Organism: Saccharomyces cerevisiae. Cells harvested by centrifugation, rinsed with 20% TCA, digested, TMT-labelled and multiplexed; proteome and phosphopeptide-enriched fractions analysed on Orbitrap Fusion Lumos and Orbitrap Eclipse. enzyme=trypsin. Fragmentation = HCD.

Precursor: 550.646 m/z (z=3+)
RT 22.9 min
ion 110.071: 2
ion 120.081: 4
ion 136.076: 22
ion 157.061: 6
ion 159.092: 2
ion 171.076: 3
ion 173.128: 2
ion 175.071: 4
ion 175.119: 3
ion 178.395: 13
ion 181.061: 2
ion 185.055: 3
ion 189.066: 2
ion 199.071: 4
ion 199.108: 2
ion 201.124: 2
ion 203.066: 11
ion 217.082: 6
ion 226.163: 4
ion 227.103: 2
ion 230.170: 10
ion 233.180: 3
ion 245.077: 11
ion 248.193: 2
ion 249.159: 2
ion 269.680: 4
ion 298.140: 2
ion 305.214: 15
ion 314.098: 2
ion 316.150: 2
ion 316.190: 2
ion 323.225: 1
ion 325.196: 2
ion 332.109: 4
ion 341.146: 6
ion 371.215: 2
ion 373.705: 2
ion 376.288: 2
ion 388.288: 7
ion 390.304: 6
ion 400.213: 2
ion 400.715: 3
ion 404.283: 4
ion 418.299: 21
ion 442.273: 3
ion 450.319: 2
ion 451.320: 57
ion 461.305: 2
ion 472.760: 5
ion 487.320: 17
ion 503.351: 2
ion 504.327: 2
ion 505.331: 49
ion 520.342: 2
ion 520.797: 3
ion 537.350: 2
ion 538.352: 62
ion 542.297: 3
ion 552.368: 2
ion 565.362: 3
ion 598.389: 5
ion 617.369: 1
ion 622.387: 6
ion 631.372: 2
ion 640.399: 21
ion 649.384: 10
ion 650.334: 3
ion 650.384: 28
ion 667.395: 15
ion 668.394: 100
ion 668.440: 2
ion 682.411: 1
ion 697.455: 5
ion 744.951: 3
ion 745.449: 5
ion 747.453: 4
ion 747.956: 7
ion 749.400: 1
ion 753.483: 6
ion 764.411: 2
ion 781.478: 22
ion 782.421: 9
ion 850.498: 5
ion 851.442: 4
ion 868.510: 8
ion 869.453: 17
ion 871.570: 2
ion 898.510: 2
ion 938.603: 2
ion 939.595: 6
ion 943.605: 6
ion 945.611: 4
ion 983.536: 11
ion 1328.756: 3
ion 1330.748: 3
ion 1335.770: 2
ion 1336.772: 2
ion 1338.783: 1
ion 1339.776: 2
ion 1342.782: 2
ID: [TMTpro]-ISYISDESK[TMTpro]
Confidence: very high
Mods: a TMTpro tag on the N-terminus and a TMTpro tag on K9
Calculated mass: 1648.9169 Da
Matched intensity: 75%
Cleavages seen: 8 of 8
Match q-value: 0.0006
Protein: Transaldolase (TAL1, P15019)
Residues: 288-296
Observed mass: 1648.916 Da
Order not shown by the fragments: none
Labelled peaks: 136.08 (immonium Y); 173.13 (int(IS-CO)); 175.07 (int(SD-CO)); 185.06 (int(SD-H2O)); 199.07 (int(ES-H2O)); 201.12 (int(IS)); 203.07 (int(SD)); 217.08 (int(ES)); 226.16 (y1++); 245.08 (int(DE)); 269.68 (y2++); 298.14 (int(ISD-H2O)); 305.21 (intact tag); 314.10 (int(SDE-H2O)); 316.15 (int(ISD)); 325.20 (y3-H2O++); 332.11 (int(SDE)); 390.30 (a1+); 418.30 (b1+); 451.32 (y1+); 487.32 (b2-H2O+); 505.33 (b2+); 520.34 (y2-H2O+); 538.35 (y2+); 640.40 (a3+); 649.38 (y3-H2O+); 650.38 (b3-H2O+); 667.40 (y3+); 668.39 (b3+); 753.48 (a4+); 764.41 (y4-H2O+); 781.48 (b4+); 782.42 (y4+); 850.50 (b5-H2O+); 851.44 (y5-H2O+); 868.51 (b5+); 869.45 (y5+); 983.54 (b6+)